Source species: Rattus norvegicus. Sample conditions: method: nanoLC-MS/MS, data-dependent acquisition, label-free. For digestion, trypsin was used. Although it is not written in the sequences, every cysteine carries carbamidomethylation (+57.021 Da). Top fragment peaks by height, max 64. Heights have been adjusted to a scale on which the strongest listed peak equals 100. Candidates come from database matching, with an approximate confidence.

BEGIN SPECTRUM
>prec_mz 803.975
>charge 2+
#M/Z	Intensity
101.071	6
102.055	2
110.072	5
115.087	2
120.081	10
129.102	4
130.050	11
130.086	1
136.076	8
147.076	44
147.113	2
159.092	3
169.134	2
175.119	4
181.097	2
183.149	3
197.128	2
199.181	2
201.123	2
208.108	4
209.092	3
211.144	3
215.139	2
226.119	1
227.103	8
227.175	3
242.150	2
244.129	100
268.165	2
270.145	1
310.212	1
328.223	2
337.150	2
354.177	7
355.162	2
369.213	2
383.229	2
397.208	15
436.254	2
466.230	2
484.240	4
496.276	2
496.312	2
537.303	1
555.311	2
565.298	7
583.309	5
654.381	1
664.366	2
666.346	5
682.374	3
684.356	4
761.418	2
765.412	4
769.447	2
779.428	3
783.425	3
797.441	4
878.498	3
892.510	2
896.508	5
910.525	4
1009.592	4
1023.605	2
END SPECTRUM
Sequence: VPLGESVTLLLIQPQ
How sure: confident
Formula: C74H127N17O22
Theoretical neutral mass: 1605.9342 Da
Cleavages seen: 10 of 14
Source protein: Angiotensinogen (Agt, P01015)
Location: 325-339
Species: Rattus norvegicus
Cleavage: one end was not made by the enzyme
Order not fixed by the main ion series: V1-P2, G4-E5, L11-Q13
Fragment matches: imm(Q) 101.071; imm(E) 102.055; y1-NH3 130.050; y1 147.076; a2 169.134; int. PL-CO 183.149; b2 197.128; int. LL-CO 199.181; int. VT 201.123; int. PL 211.144; int. TL 215.139; y2-H2O 226.119; y2-NH3 227.103; int. LL 227.175; int. IQ 242.150; y2 244.129; int. PLG 268.165; b3 310.212; int. TLL 328.223; y3-H2O 354.177; y3-NH3 355.162; int. PLGE 397.208; int. PLGES 484.240; b5 496.276; a6 555.311; b6-H2O 565.298; b6 583.309; a7 654.381; b7-H2O 664.366; b7 682.374; b8-H2O 765.412; b8 783.425; b9-H2O 878.498; b9 896.508; b10 1009.592